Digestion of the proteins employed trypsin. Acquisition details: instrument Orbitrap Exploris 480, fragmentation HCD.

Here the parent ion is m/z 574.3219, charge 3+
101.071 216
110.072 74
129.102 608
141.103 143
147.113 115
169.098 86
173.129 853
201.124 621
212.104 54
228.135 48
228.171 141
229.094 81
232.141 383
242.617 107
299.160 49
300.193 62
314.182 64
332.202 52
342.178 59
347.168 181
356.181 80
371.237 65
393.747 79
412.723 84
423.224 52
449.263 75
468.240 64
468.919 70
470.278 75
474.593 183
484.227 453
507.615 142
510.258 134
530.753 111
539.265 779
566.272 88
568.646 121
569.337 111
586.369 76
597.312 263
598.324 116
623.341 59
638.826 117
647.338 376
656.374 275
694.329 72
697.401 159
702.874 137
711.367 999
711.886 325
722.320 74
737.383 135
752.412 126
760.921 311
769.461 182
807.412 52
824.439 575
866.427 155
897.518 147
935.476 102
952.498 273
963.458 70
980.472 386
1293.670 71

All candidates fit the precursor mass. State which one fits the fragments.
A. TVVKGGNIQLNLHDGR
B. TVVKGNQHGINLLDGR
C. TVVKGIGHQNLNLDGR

Option A: TVVKGGNIQLNLHDGR. b and y ions with a match: 19 for A, 7 for B and 7 for C.

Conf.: 0.99
Marked peaks:
- Imm-Q, 101.07
- Imm-H, 110.07
- a2, 173.13
- b2, 201.12
- int NI, 228.14
- int VK, 228.17
- int GGN, 229.09
- y2, 232.14
- y4 2+, 242.62
- y5 2+, 299.16
- b3, 300.19
- int GGNI, 342.18
- y3, 347.17
- y6 2+, 356.18
- y7 2+, 412.72
- b9 2+, 449.26
- y8-NH3 2+, 468.24
- y13 3+, 474.59
- y4, 484.23
- y14 3+, 507.62
- p-NH3 3+, 568.65
- y5, 597.31
- y12-NH3 2+, 638.83
- y12 2+, 647.34
- b7, 656.37
- y6-NH3, 694.33
- y13-NH3 2+, 702.87
- y14-NH3 2+, 752.41
- y14 2+, 760.92
- b8, 769.46
- y7-NH3, 807.41
- y7, 824.44
- b9, 897.52
- y8-NH3, 935.48
- y8, 952.50
- y12, 1293.67
Likely also present: APNENISFEK/2 at m/z 574.79, with y1 147.11, b2 169.10, y3 423.22, y4 510.26, y5 623.34, y6 737.38, y7 866.43, y8 980.47